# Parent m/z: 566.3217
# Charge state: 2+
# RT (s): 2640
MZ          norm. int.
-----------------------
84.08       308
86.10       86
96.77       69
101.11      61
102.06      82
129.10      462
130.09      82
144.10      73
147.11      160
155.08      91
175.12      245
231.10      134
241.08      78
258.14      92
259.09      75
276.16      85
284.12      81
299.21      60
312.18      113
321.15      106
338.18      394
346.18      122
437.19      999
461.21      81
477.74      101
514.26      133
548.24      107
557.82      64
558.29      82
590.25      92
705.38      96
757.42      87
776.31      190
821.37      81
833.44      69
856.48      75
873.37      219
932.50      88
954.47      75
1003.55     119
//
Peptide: KAVQSGSVVEK (prob. 99%)
Modifications: none
Molecular formula: C48H86N14O17
Calculated monoisotopic mass: 1130.6295 Da
Precursor mass error: -0.6 ppm
Explained intensity: 33%
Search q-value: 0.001
Observed mass: 1130.629 Da
Residues the ladder does not order: S5-V8
Fragment matches: 84.08: imm(K-NH3), 101.11: a1, 102.06: imm(E), 129.10: y1-H2O, 130.09: y1-NH3, 147.11: y1, 258.14: y2-H2O, 276.16: y2, 299.21: b3, 705.38: y7, 757.42: b8, 833.44: y8, 856.48: b9, 932.50: y9, 1003.55: y10

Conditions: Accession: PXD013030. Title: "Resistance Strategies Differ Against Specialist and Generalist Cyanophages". Sample details: organism: Synechococcus; treatment: cyanophage infection. Protease used: trypsin. Instrument used: Q Exactive. Fragmentation used: HCD.